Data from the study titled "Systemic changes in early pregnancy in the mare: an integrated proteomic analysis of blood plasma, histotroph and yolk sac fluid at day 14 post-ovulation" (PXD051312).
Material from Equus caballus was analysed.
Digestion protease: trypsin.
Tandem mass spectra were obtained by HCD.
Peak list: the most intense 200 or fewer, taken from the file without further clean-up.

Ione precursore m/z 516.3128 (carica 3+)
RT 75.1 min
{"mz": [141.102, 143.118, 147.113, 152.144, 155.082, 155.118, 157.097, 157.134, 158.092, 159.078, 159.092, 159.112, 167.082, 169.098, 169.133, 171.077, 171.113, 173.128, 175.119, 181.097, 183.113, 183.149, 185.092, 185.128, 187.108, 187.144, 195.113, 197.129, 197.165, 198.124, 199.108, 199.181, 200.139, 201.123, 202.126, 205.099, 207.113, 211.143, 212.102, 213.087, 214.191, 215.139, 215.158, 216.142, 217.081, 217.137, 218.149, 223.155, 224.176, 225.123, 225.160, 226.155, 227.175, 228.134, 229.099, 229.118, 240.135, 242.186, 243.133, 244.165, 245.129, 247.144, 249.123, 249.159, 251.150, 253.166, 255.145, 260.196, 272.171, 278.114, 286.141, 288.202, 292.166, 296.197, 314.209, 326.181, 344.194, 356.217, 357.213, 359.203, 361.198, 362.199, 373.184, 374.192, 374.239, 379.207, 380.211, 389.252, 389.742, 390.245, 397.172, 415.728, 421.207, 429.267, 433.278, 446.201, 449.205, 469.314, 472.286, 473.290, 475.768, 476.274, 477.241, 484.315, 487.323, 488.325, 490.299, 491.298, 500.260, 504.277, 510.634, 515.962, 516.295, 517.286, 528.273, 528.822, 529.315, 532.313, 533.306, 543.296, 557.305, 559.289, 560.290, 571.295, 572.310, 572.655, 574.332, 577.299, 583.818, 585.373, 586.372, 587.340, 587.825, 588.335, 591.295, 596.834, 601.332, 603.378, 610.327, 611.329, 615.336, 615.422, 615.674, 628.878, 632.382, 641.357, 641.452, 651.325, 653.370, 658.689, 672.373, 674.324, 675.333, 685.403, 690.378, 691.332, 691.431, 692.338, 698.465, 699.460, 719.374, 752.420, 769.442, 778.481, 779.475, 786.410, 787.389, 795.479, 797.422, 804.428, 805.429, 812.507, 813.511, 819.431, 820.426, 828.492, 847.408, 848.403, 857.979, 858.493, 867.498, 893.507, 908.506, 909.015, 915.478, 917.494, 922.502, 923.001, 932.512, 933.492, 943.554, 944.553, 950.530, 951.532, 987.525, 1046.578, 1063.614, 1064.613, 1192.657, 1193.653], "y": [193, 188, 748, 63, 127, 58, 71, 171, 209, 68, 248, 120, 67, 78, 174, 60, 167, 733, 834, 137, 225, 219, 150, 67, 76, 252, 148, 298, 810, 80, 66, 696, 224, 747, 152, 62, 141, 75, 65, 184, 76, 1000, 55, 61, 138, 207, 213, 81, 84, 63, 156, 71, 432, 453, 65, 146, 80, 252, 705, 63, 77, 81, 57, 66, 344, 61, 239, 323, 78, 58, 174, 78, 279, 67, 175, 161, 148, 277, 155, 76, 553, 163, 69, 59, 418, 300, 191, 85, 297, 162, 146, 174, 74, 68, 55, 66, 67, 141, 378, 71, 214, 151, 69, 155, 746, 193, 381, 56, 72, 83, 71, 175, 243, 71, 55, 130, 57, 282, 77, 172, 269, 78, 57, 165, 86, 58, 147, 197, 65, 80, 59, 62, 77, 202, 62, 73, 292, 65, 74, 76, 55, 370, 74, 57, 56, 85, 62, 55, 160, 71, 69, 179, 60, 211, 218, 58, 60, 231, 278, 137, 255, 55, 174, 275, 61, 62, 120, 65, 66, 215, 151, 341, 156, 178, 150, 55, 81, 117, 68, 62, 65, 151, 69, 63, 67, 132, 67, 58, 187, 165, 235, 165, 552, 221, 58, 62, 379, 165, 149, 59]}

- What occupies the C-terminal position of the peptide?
  Residue: lysine (K).

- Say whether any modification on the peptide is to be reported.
  The answer is no.

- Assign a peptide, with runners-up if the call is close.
  KILELGDYKINLK, 0.99

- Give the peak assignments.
  147.11 y1, 169.13 b3-18^2, 214.19 a2, 224.18 b2-18, 225.16 b2-17, 242.19 b2, 244.17 y4^2, 260.20 y2, 286.14 int. LGD, 356.22 int. ILE, 357.21 y3-17, 374.24 y3, 389.74 y6^2, 390.25 y6^2 iso1, 449.21 int. LGDY, 469.31 y4-18, 475.77 y8^2, 476.27 y8^2 iso1, 484.32 b4, 487.32 y4, 488.33 y4 iso1, 510.63 precursor-17^3, 532.31 y9^2, 587.83 y10-18^2, 596.83 y10^2, 615.42 y5, 653.37 y11^2, 752.42 b7-17, 769.44 b7, 778.48 y6, 893.51 y7, 915.48 b8-17, 932.51 b8, 950.53 y8, 951.53 y8 iso1, 1046.58 y9-17, 1063.61 y9, 1064.61 y9 iso1, 1192.66 y10, 1193.65 y10 iso1